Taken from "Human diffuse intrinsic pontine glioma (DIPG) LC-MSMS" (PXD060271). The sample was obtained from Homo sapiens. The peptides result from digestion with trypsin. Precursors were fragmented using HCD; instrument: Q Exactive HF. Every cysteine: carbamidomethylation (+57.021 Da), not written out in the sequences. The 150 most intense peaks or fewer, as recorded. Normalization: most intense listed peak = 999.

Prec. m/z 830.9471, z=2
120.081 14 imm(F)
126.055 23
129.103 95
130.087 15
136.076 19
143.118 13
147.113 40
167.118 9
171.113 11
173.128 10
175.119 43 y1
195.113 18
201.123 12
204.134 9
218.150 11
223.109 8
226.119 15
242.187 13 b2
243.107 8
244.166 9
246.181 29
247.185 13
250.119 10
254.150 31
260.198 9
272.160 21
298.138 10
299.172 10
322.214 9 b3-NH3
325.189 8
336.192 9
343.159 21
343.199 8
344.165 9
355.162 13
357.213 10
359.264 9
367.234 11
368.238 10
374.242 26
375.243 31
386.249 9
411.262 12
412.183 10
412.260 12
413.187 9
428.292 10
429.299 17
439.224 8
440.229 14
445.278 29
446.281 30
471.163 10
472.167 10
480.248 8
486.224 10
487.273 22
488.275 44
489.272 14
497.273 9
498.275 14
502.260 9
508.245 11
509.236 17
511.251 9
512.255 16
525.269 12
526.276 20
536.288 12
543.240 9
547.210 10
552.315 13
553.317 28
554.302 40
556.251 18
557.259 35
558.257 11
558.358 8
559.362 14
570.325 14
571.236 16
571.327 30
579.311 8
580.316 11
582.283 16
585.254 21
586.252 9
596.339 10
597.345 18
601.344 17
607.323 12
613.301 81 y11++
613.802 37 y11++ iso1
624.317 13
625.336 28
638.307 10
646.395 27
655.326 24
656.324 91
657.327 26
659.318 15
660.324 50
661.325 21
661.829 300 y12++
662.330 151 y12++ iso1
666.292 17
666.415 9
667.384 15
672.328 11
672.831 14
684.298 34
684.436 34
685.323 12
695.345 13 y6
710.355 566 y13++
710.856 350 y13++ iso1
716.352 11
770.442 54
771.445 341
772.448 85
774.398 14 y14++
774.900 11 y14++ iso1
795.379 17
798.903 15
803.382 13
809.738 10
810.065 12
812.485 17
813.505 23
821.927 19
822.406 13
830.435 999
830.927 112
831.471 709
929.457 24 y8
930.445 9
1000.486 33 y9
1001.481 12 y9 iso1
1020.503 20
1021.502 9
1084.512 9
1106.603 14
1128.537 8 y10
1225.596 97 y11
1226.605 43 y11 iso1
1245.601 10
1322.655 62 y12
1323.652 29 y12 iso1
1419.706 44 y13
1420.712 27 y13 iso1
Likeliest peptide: LKPPPQASFTSNAFR (0.99)
Elemental formula: C76H117N21O21 | Calculated monoisotopic mass: 1659.8733 Da | Precursor mass error: +3.8 ppm | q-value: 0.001 | Protein: Ashwin (C2orf49, Q9BVC5) | Position in protein: 126-140 | Taxon: Homo sapiens | Neutral mass: 1659.880 Da